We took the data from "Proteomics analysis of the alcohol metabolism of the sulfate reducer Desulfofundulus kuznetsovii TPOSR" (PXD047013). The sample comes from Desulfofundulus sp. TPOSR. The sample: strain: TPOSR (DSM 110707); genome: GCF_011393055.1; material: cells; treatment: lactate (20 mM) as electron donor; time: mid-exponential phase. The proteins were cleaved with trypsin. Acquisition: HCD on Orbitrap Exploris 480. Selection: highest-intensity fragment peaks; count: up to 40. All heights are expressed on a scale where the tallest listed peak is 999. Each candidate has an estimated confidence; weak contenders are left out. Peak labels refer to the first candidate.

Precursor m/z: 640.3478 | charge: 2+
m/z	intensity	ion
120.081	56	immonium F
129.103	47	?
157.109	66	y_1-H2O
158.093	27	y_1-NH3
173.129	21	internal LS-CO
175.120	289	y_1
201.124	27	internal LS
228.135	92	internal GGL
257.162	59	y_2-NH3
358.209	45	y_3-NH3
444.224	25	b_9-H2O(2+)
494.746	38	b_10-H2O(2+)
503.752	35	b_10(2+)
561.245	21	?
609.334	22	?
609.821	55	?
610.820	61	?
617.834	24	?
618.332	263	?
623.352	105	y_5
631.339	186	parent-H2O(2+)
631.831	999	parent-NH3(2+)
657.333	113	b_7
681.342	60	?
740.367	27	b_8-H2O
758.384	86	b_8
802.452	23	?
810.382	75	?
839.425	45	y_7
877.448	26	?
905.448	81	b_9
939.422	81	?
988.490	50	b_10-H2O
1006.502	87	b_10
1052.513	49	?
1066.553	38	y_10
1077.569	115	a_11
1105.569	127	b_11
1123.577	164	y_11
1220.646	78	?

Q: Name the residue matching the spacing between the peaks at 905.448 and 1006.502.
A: The two peaks differ by 101.054; this matches threonine (T), residue mass 101.048.

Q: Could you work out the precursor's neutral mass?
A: Neutral mass = 2 × (m/z − 1.00728) = 1278.681 Da.

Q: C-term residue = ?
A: That is arginine (R).

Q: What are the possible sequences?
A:
#1 RGGGLSETFTVR, 0.90